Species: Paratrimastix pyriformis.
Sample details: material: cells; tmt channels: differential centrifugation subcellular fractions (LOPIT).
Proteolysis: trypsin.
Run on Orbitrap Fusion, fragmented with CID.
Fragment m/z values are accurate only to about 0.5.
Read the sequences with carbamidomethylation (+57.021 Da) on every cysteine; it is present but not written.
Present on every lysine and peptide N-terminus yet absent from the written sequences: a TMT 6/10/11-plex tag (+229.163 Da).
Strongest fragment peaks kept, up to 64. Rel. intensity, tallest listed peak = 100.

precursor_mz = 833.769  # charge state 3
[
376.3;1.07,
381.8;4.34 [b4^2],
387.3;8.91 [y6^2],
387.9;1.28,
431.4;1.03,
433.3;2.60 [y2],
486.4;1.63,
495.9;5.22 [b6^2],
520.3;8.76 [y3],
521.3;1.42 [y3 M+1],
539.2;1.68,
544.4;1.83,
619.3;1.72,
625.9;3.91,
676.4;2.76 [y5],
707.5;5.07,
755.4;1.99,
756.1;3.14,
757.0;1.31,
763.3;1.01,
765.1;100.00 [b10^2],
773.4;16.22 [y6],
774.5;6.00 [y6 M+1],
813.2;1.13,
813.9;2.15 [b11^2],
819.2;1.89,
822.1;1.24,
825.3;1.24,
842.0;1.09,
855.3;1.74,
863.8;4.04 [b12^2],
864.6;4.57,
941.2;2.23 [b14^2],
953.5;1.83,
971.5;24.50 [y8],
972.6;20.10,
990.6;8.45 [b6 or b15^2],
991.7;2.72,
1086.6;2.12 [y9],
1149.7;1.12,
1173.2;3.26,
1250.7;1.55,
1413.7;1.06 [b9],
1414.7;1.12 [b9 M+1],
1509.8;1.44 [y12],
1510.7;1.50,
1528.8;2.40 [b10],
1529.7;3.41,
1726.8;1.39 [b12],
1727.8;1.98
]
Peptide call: NRFDVEPYYDPTPGVSGK
ID confidence: 99%
Modifications: only the fixed ones | Molecular formula: C108[13C]8H173N25[15N]2O34 | Theoretical neutral mass: 2498.2847 Da | Matched intensity: 73% | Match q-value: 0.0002 | Protein: Narbonolide/10-deoxymethynolide synthase PikA1 (PAPYR_8948, A0ABQ8U9J5) | Order taken from the database: N1-D4, V5-E6, P7-Y9, G17-K18